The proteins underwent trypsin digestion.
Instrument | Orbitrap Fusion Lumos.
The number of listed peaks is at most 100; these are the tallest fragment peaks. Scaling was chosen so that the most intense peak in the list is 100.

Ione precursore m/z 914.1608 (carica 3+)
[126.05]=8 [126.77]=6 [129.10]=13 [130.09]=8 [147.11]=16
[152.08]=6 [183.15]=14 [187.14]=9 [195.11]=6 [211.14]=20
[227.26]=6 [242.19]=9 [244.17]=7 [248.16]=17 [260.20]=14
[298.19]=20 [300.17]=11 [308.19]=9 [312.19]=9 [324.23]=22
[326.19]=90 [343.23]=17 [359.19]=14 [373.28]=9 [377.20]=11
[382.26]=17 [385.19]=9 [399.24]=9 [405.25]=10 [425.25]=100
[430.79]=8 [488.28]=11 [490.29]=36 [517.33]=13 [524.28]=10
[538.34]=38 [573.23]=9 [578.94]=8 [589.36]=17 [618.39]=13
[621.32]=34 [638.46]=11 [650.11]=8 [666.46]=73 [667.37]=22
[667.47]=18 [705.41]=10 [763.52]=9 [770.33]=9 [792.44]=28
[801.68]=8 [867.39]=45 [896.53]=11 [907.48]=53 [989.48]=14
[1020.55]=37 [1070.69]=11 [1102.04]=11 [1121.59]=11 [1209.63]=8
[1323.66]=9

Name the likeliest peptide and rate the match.
- KLTPLLPPPLTDMDSTLDSSTGSLLK (99%)

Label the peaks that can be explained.
y1-18 129.10, y1-17 130.09, y1 147.11, y3^2 187.14, b2 242.19, y2 260.20, LPP internal 308.19, LTP internal 312.19, PLL internal 324.23, b3 343.23, TGSL internal 359.19, y3 373.28, b7^2 382.26, LPPP internal 405.25, b8^2 430.79, y5 517.33, y6 618.39, PPPLTD internal 621.32, a6 638.46, b6 666.46, y7 705.41, b7 763.52, y8 792.44, y9 907.48, y19^2 989.48, y10 1020.55, b10 1070.69, y11 1121.59, y13 1323.66

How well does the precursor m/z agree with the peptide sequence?
Since the calculated m/z is 914.1611, the error works out to -0.4 ppm.

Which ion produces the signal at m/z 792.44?
m/z: 792.44 | Ion: y8 | Description: the last 8 residues (SSTGSLLK), charge 1+